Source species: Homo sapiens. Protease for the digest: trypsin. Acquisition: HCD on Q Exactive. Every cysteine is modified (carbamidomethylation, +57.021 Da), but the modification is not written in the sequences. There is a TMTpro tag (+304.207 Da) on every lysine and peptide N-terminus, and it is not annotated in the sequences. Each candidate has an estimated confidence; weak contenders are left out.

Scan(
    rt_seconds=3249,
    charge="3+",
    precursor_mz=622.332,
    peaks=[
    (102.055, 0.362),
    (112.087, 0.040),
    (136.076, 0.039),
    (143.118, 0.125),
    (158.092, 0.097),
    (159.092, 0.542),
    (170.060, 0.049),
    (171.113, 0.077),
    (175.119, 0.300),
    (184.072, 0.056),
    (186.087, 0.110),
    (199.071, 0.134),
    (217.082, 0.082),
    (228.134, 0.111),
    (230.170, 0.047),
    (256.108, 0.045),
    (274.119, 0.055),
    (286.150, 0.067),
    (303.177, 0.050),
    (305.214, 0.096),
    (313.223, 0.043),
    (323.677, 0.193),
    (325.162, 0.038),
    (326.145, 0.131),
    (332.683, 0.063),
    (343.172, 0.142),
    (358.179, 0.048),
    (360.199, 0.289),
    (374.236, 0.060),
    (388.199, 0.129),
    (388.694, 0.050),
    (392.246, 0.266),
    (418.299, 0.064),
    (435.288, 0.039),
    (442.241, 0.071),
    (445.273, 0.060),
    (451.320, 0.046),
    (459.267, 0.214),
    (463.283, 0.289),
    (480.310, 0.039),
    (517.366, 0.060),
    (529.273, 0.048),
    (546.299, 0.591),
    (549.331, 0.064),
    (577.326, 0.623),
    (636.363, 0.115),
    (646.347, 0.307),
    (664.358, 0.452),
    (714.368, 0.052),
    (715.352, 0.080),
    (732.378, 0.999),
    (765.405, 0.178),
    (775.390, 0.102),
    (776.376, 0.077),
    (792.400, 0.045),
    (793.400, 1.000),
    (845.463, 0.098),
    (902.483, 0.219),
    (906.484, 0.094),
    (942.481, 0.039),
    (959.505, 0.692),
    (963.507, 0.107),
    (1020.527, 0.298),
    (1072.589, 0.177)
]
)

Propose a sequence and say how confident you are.
SANSELGGIWSVGQR (99%)

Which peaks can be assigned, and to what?
102.055 [imm(E)]; 112.087 [imm(R-NH3)]; 143.118 [int LG-CO]; 158.092 [y1-NH3]; 159.092 [imm(W)]; 171.113 [int LG]; 175.119 [y1]; 186.087 [int AN]; 199.071 [int SE-H2O]; 217.082 [int SE]; 228.134 [int LGG]; 256.108 [int WS-H2O]; 274.119 [int WS]; 286.150 [y2-NH3]; 303.177 [y2]; 305.214 [intact tag]; 343.172 [y3-NH3]; 358.179 [y6-NH3++]; 360.199 [y3]; 392.246 [b1]; 435.288 [a2]; 442.241 [y4-NH3]; 445.273 [b2-H2O]; 459.267 [y4]; 463.283 [b2]; 529.273 [y5-NH3]; 546.299 [y5]; 549.331 [a3]; 577.326 [b3]; 636.363 [a4]; 646.347 [b4-H2O]; 664.358 [b4]; 714.368 [y6-H2O]; 715.352 [y6-NH3]; 732.378 [y6]; 765.405 [a5]; 775.390 [b5-H2O]; 776.376 [b5-NH3]; 793.400 [b5]; 845.463 [y7]; 902.483 [y8]; 906.484 [b6]; 942.481 [y9-NH3]; 959.505 [y9]; 963.507 [b7]; 1020.527 [b8]; 1072.589 [y10]

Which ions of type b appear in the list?
b1, b2, b3, b4, b5, b6, b7 and b8.

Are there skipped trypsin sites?
Missed cleavages: none.